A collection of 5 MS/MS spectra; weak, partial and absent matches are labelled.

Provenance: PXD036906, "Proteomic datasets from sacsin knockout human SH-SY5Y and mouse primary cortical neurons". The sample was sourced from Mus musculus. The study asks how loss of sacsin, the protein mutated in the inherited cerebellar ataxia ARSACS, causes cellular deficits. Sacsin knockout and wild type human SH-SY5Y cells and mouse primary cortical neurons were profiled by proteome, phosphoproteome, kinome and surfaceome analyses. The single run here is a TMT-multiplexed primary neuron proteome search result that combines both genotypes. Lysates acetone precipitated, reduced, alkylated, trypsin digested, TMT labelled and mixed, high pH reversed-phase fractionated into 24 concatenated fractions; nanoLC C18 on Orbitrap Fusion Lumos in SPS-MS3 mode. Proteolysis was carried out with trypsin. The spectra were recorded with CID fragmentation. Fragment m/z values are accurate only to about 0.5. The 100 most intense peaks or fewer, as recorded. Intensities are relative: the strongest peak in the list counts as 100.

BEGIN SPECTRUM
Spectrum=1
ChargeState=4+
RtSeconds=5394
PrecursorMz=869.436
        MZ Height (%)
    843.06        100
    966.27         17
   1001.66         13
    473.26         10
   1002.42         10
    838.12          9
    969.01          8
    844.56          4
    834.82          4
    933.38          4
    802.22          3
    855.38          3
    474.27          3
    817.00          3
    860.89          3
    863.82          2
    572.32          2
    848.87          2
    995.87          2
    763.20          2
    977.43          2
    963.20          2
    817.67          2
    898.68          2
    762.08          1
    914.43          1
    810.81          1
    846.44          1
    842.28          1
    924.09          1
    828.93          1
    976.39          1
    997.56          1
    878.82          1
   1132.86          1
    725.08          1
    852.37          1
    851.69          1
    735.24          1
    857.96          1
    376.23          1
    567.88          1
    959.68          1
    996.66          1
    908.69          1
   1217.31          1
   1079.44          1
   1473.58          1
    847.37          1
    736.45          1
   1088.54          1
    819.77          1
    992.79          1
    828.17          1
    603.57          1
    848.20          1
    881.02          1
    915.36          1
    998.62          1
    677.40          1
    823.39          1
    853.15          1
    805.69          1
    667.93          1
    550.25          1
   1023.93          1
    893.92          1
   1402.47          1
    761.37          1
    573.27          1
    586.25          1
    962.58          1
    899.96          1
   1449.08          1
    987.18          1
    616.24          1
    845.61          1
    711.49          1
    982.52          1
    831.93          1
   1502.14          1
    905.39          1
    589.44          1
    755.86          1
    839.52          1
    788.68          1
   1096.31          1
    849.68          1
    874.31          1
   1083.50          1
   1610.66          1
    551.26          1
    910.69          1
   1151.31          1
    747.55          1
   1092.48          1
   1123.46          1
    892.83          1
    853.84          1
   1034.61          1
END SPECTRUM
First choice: unknown
Precursor neutral mass: 3473.715 Da

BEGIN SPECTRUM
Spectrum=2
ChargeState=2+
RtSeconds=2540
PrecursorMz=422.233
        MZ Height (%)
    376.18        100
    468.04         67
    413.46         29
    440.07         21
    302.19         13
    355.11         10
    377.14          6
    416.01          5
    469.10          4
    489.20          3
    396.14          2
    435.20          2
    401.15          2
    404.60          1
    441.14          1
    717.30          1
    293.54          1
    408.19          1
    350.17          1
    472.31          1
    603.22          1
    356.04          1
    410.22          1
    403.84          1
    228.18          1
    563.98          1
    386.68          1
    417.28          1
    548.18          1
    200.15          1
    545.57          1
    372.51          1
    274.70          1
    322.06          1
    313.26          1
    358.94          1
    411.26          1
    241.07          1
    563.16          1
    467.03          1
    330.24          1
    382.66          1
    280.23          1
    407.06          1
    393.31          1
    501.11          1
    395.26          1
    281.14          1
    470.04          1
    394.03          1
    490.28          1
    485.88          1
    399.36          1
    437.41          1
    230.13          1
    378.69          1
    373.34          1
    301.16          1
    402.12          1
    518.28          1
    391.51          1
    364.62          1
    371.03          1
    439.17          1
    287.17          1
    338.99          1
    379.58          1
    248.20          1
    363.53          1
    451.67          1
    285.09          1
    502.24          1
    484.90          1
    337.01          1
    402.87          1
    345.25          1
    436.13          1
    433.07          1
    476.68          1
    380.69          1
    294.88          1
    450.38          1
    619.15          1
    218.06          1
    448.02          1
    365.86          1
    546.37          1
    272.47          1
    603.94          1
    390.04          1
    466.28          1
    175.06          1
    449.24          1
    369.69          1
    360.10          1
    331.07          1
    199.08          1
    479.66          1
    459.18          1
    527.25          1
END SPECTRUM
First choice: unidentified
Precursor neutral mass: 842.451 Da

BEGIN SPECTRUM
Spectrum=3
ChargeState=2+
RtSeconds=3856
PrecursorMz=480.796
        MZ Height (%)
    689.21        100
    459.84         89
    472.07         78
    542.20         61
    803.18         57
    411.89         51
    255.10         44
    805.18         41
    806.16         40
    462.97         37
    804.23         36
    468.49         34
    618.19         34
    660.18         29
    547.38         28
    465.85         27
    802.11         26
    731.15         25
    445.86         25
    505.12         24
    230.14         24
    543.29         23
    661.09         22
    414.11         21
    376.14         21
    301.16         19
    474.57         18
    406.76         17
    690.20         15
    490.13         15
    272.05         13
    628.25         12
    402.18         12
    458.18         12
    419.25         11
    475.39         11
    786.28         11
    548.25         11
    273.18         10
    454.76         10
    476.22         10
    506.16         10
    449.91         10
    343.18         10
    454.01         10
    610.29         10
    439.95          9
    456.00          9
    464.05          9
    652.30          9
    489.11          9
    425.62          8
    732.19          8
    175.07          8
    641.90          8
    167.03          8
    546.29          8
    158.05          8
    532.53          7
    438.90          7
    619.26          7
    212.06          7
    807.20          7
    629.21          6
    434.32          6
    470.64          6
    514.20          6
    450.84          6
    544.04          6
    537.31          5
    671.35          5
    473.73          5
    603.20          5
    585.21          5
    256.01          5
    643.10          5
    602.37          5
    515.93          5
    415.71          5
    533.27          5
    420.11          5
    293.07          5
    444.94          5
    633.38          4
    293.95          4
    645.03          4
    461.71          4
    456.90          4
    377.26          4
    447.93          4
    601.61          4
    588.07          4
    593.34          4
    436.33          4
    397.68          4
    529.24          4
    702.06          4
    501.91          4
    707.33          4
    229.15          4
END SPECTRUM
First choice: [TMT6plex]-IAFGAPR
P(correct): 35%
Precursor neutral mass: 959.577 Da
Fragment assignments:
  175.07 y1
  272.05 y2
  343.18 b1 or y3
  414.11 b2
  533.27 a3
  618.19 y6
  619.26 y6 isotope
  671.35 b5-H2O
  689.21 b5
  690.20 b5 isotope
  786.28 b6

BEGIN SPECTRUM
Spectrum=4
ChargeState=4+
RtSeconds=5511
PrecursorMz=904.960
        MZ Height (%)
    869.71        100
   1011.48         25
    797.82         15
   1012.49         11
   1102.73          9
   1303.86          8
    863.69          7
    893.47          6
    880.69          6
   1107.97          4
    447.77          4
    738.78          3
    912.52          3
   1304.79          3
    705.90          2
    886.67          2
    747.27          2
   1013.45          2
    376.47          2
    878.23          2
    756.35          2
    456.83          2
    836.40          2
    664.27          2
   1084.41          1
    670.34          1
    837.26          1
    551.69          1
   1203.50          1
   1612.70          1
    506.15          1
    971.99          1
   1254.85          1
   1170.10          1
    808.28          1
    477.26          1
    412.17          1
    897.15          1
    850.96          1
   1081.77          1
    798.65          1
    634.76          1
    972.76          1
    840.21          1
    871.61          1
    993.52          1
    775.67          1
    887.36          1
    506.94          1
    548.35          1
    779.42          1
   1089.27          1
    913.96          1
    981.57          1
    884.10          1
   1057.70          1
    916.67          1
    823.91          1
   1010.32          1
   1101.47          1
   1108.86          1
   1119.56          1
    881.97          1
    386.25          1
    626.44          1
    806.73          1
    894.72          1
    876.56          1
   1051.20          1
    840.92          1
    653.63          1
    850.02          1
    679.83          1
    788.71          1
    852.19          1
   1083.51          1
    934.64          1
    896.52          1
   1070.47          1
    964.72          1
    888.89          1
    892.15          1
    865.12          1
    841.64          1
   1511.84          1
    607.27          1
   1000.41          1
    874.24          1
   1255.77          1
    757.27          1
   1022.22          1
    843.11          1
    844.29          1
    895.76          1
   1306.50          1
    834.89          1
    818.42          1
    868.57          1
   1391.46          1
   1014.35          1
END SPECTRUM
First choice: [TMT6plex]-SPPDQSAVPNT[Phospho]PPSTPVK[TMT6plex]LEEAGDGC[Carbamidomethyl]AK[TMT6plex]
P(correct): 55%
Runners-up: [TMT6plex]-SPPDQSAVPNTPPST[Phospho]PVK[TMT6plex]LEEAGDGC[Carbamidomethyl]AK[TMT6plex] (prob. 20%); [TMT6plex]-SPPDQSAVPNTPPS[Phospho]TPVK[TMT6plex]LEEAGDGC[Carbamidomethyl]AK[TMT6plex] (prob. 10%)
The doubt is over which residue is modified.
Precursor neutral mass: 3615.811 Da
Fragment assignments (top candidate):
  376.47 y1
  738.78 y17^3+
  869.71 y20^3+
  880.69 p-H3PO4^4+
  912.52 b7
  1011.48 b8
  1012.49 b8 isotope
  1107.97 y17^2+
  1303.86 y20^2+

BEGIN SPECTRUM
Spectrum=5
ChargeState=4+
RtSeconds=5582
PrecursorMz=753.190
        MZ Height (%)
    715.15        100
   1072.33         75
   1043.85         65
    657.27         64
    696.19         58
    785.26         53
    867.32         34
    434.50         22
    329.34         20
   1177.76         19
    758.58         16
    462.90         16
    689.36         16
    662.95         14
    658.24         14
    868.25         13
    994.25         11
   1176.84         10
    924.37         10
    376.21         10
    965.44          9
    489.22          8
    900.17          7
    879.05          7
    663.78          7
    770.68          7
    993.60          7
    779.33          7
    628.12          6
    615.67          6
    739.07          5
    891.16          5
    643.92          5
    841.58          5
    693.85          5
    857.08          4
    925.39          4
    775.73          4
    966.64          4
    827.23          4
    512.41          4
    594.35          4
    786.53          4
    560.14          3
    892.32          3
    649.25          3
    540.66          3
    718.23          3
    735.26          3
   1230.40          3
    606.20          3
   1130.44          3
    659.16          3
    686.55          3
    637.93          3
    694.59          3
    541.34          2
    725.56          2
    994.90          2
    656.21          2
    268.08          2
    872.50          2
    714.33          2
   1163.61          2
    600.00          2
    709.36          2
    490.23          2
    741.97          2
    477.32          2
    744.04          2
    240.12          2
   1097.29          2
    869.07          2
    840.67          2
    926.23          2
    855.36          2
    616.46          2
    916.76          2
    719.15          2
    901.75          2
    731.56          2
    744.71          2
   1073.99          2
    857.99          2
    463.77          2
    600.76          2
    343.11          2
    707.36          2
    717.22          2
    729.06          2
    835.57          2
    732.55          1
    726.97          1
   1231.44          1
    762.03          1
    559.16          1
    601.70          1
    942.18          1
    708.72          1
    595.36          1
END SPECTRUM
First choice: unidentified
Precursor neutral mass: 3008.731 Da